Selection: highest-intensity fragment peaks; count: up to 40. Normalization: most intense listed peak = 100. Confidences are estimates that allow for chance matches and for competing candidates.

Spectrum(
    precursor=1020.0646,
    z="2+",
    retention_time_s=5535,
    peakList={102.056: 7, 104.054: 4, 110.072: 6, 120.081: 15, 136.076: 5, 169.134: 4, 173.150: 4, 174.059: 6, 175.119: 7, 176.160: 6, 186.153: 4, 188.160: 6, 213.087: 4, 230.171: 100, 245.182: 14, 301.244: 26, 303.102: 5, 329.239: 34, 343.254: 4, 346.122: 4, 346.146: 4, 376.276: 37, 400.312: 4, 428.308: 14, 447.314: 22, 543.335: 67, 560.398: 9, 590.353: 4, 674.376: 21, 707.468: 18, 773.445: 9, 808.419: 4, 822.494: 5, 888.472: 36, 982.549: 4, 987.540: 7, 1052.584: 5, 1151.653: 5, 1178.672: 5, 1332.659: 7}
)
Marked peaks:
102.056,Imm-E
104.054,Imm-M
120.081,Imm-F
230.171,intact tag
301.244,a1
329.239,b1
346.122,int(TED)
346.146,int(VDM)
376.276,y1
400.312,a2
428.308,b2
447.314,y2
543.335,b3
560.398,y3
674.376,b4
707.468,y4
773.445,b5
822.494,y5
888.472,b6
987.540,b7
1052.584,y7
1151.653,y8
1332.659,b10
Putative peptide: [+229.1629]-VVDMVDVTEDFLAK[+229.1629]
Confidence: high, 99%
Other contenders: -
Molecular formula: C86[13C]8H153N17[15N]2O28S
Calculated mass: 2038.1062 Da
Mass error: +4.1 ppm
Explained intensity: 84%
Backbone bonds with an ion: 12 of 13
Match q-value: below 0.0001
Taxon: Mus musculus
Observed mass: 2038.115 Da
Residues the ladder does not order: T8-E9

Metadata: The sample was prepared from Mus musculus. Cleaved with trypsin. Recorded on Q Exactive HF.